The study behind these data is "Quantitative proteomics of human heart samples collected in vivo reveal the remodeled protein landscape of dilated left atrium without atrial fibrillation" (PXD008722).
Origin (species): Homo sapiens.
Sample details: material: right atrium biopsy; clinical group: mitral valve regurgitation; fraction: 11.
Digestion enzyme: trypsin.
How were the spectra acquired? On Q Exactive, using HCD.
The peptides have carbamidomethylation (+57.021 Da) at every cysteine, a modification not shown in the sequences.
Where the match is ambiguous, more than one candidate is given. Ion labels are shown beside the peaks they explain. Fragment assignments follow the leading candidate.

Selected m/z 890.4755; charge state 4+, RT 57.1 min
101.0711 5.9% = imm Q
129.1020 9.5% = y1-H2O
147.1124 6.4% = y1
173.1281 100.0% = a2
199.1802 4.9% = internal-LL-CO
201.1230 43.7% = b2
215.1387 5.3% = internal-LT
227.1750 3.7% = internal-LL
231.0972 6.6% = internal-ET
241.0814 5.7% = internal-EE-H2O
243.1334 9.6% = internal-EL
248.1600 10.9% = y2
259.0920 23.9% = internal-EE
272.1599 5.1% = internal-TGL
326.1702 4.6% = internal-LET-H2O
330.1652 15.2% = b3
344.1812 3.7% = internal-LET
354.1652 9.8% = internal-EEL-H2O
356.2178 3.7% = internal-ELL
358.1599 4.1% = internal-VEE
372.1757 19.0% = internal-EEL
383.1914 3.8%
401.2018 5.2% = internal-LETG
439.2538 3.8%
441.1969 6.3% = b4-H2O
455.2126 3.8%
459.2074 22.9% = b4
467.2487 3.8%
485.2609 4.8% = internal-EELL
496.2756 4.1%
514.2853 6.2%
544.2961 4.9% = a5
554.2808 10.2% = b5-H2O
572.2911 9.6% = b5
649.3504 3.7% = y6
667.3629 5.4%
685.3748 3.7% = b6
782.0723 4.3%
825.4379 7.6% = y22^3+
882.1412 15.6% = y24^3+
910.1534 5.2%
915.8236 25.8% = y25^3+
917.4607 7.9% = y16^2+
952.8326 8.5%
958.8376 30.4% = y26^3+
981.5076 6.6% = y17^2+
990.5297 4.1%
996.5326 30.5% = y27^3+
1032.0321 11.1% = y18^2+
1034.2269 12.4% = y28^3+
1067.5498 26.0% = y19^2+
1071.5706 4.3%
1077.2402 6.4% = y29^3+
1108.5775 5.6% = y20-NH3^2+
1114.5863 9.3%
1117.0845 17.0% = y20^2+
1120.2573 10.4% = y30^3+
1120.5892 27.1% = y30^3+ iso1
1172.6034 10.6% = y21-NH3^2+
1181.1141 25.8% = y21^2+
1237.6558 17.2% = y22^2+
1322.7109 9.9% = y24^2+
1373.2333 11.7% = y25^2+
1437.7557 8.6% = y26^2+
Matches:
  TVEELLETGLIQVATKEEELNAIRTENSSLTK [99%]
Protein match: Kinectin (KTN1, Q86UP2); Precursor neutral mass: 3557.873 Da; Residues whose order the peaks leave open: T1-V2, G9-L10, E17-E26, N27-L30